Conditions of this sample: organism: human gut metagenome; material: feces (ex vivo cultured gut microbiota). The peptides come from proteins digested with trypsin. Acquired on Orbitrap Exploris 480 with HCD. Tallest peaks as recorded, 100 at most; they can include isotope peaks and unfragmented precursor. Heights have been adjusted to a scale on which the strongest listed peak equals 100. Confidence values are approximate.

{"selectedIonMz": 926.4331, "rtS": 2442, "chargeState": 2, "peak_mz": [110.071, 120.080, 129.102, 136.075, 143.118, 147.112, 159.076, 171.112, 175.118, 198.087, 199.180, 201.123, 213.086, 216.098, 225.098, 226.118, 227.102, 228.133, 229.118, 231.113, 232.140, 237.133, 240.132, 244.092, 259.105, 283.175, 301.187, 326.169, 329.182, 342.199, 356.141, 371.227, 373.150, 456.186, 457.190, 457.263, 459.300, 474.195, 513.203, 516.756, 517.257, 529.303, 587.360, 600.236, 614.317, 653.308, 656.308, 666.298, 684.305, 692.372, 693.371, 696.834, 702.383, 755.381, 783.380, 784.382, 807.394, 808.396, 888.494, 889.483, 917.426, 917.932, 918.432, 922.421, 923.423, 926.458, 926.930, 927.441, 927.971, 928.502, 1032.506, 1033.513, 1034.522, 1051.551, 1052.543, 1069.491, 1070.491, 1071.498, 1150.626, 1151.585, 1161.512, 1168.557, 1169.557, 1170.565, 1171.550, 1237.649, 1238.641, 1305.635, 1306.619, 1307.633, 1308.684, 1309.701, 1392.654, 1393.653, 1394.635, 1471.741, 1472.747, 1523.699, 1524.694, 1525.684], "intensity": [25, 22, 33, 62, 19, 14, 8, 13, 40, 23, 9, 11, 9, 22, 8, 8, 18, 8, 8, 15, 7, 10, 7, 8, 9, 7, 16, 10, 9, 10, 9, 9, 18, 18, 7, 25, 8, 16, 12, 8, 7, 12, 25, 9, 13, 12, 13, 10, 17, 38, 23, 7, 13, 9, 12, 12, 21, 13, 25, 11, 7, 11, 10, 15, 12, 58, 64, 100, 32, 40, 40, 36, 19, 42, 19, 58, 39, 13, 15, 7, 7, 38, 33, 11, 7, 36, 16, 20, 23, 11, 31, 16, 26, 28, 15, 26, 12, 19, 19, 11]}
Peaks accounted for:
175.118 y1+ +R
529.303 y5+
692.372 y6+ +Y
807.394 y7+ +D
922.421 y8+ +D
1069.491 y9+ +F
1168.557 y10+ +V
1305.635 y11+ +H
653.308 y11++
1392.654 y12+ +S
696.834 y12++
1523.699 y13+ +M
159.076 b2+ +GT
216.098 b3+ +G
329.182 b4+ +I
684.305 b7+ +MSH
783.380 b8+ +V
198.087 b3-H2O+
666.298 b7-H2O+
301.187 a4+
755.381 a8+
917.426 precursor-H2O++
917.932 precursor-NH3++
356.141 int. MSH
110.071 H immonium
120.080 F immonium
136.075 Y immonium
693.371 y6+ isotope
784.382 b8+ isotope
808.396 y7+ isotope
918.432 precursor-NH3++ isotope
923.423 y8+ isotope
1070.491 y9+ isotope
1071.498 y9+ 2nd isotope
1169.557 y10+ isotope
1170.565 y10+ 2nd isotope
1393.653 y12+ isotope
1524.694 y13+ isotope
First choice: GTGIMSHVFDDYGPISR (confidence 99%)
Mods: none | Theoretical neutral mass: 1850.8621 Da | Error: -5.7 ppm | Bonds covered: 12 of 16 | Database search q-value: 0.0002 | Measured neutral mass: 1850.852 Da